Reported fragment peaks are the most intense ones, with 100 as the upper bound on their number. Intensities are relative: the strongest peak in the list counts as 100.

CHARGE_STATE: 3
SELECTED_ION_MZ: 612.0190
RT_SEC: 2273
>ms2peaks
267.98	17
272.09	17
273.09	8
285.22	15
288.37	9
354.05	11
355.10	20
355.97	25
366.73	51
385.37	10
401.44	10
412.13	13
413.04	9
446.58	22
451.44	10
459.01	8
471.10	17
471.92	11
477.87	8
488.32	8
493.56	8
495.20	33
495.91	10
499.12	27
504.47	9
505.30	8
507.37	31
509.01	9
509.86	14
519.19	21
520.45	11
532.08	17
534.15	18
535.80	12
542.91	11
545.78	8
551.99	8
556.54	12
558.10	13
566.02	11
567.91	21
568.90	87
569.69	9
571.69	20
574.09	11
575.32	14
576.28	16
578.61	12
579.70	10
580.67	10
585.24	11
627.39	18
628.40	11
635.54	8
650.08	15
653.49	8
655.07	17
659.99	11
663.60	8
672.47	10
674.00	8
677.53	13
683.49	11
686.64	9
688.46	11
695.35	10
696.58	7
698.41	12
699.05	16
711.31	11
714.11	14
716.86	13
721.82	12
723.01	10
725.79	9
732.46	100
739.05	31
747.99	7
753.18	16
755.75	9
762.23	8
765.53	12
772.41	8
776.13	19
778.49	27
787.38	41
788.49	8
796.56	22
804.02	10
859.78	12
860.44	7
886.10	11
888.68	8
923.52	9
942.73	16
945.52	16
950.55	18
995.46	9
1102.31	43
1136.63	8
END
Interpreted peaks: 507.37 -> y4, 635.54 -> y5, 732.46 -> y6, 366.73 -> y6²⁺, 942.73 -> y8, 520.45 -> y9²⁺, 1136.63 -> y10, 568.90 -> y10²⁺, 739.05 -> y13²⁺, 796.56 -> y14²⁺, 860.44 -> y15²⁺, 698.41 -> b6, 495.20 -> b9²⁺, 551.99 -> b10²⁺, 778.49 -> b7-NH3
Leading candidate: [+57.0215]-GQDIKVPPPLPQFGRK
Assignment confidence: more likely than not
Other possibilities: none
Observed mass: 1833.035 Da

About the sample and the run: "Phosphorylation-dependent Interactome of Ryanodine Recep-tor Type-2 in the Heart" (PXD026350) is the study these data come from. The sample was taken from Mus musculus. Sample details: material: heart ventricle lysate. Proteins were subjected to digestion with trypsin. Run on LTQ Orbitrap Discovery, fragmented with CID. The fragment scans are low resolution (about ±0.5 m/z).